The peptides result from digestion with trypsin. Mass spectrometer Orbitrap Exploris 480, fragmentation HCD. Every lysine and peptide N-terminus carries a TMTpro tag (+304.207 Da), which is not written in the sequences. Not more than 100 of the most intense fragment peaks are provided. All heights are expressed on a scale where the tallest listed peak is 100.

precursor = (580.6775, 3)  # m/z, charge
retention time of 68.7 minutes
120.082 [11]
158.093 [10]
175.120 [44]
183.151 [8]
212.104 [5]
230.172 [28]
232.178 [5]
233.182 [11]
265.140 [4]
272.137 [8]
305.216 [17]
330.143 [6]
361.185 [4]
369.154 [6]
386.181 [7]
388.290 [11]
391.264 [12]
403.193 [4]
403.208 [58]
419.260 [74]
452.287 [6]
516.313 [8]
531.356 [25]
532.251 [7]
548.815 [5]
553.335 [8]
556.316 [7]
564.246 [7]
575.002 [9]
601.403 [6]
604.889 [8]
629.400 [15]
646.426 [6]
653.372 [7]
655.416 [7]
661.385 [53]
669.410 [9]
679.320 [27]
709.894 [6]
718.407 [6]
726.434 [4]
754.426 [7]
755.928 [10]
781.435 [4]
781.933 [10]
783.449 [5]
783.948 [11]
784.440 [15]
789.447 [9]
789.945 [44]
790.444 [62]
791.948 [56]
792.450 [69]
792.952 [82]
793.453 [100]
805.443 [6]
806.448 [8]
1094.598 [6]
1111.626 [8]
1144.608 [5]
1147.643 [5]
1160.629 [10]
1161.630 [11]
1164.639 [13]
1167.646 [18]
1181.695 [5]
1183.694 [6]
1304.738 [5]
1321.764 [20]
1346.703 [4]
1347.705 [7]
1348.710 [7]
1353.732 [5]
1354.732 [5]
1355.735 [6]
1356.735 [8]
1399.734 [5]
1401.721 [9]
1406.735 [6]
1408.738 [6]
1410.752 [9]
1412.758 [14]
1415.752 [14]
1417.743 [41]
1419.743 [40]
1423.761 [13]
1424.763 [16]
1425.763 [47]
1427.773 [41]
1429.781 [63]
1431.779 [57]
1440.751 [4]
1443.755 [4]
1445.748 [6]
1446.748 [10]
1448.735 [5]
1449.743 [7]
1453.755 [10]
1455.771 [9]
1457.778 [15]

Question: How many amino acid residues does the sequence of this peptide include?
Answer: Length: 10 residues.

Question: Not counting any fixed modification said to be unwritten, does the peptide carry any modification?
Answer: Modifications to report: none.

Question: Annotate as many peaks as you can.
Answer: 175.120 y1 +R | 403.208 y4 +GGN | 532.251 y5 +E | 679.320 y6 +F | 1111.626 y7 +K | 556.316 y7^2 | 1321.764 y9 +PI | 661.385 y9^2 | 419.260 b1 +N | 516.313 b2 +P | 629.400 b3 +I | 531.356 b4^2 +K | 604.889 b5^2 +F | 669.410 b6^2 +E | 726.434 b8^2 +GG | 783.449 b9^2 +N | 158.093 y1-NH3 | 272.137 y2-NH3 | 386.181 y4-NH3 | 1094.598 y7-NH3 | 1304.738 y9-NH3 | 391.264 a1 | 601.403 a3 | 575.002 precursor-NH3^3 | 120.082 imm F | 305.216 cleaved tag

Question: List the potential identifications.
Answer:
1. NPIKFEGGNR | 99%

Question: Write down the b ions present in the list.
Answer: b1, b2, b3, b4, b5, b6, b8 and b9.

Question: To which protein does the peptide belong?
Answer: Protein disulfide-isomerase A4 (Pdia4, P08003), residues 606 to 615.

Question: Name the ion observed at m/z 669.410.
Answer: The ion b6^2 accounts for m/z 669.410: the first 6 residues (NPIKFE), charge 2+.

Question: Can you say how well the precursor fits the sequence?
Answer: Computed m/z 580.6731, giving +7.5 ppm error.